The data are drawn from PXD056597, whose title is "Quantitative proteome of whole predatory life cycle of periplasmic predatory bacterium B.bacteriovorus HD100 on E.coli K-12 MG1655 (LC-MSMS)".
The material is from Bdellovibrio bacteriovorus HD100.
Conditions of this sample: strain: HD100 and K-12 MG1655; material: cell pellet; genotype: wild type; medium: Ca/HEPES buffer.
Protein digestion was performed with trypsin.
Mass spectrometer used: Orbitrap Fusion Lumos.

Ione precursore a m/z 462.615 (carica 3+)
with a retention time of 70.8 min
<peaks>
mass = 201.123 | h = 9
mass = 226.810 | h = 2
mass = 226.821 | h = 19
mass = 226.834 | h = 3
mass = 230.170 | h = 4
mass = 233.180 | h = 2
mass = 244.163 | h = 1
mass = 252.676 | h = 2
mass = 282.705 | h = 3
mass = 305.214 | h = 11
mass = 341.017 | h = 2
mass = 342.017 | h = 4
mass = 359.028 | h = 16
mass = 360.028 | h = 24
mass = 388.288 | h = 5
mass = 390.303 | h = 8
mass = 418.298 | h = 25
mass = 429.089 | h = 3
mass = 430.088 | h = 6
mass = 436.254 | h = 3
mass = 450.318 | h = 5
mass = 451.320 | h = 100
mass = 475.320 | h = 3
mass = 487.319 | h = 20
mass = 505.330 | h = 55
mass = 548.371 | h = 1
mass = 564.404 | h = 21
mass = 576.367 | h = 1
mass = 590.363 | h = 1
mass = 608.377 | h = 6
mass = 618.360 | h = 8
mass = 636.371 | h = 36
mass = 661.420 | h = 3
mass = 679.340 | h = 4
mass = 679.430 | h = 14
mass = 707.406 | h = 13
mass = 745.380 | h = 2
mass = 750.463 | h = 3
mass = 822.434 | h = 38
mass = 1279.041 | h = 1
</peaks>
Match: (+304.21)-ISMADLK(+304.21) 0.99
PTMs: a TMTpro tag on the N-terminus and a TMTpro tag on K7; Chemical formula: C49[13C]14H110N10[15N]4O17S; Calculated mass: 1384.8245 Da; Cleavages seen: 6 of 6; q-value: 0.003; From protein: Phenylalanine--tRNA ligase alpha subunit (pheS, Q6MMJ2); Measured neutral mass: 1384.823 Da
Marked peaks:
- 451.320: y1
- 564.404: y2
- 282.705: y2(2+)
- 679.430: y3
- 750.463: y4
- 418.298: b1
- 505.330: b2
- 636.371: b3
- 707.406: b4
- 822.434: b5
- 661.420: y3-H2O
- 487.319: b2-H2O
- 618.360: b3-H2O
- 390.303: a1
- 608.377: a3
- 305.214: intact tag